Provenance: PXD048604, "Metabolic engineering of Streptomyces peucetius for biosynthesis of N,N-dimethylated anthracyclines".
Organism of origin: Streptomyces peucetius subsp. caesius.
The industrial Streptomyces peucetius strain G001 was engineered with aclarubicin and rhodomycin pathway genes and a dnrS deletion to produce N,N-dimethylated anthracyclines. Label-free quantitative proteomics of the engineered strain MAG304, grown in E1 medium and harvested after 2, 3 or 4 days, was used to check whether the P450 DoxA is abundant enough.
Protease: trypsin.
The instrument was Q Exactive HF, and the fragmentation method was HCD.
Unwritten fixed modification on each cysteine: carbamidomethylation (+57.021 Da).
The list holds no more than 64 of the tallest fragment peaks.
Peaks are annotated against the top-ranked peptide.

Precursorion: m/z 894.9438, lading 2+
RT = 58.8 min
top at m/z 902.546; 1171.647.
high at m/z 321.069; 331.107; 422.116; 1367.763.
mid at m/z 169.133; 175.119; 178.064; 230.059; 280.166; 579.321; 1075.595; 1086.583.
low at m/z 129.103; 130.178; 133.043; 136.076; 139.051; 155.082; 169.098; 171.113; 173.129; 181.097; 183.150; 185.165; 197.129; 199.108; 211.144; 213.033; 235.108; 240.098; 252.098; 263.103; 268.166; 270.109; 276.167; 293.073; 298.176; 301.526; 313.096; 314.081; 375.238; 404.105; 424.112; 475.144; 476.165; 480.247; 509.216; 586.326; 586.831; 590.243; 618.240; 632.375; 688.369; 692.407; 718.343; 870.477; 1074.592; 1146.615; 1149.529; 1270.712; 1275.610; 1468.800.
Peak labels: [(175.12, "y1 +R"), (276.17, "y2 +T"), (375.24, "y3 +V"), (579.32, "y5 +GF"), (692.41, "y6 +I"), (902.55, "y8 +PI"), (1074.59, "y10 +GD"), (1171.65, "y11 +P"), (586.33, "y11(2+)"), (1270.71, "y12 +V"), (1367.76, "y13 +P"), (321.07, "b2 +CC"), (422.12, "b3 +T"), (618.24, "b5 +PV"), (404.11, "b3-H2O"), (133.04, "a1"), (293.07, "a2"), (590.24, "a5"), (155.08, "internal PG"), (169.13, "internal PV-CO"), (171.11, "internal IG"), (181.10, "internal TP-H2O"), (183.15, "internal PI-CO"), (197.13, "internal PV"), (199.11, "internal TP"), (211.14, "internal PI"), (270.11, "internal PGD"), (280.17, "internal TPV-H2O"), (298.18, "internal TPV"), (480.25, "internal PGDPI"), (586.83, "y11(2+) 13C")]
Plausible peptides: {"CCTPVPGDPIIGFVTR": "99%"}
Chemical formula: C78H125N21O23S2
Calculated mass: 1787.8699 Da
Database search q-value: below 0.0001
Order not shown by the fragments: G7-D8, P9-I10, G12-F13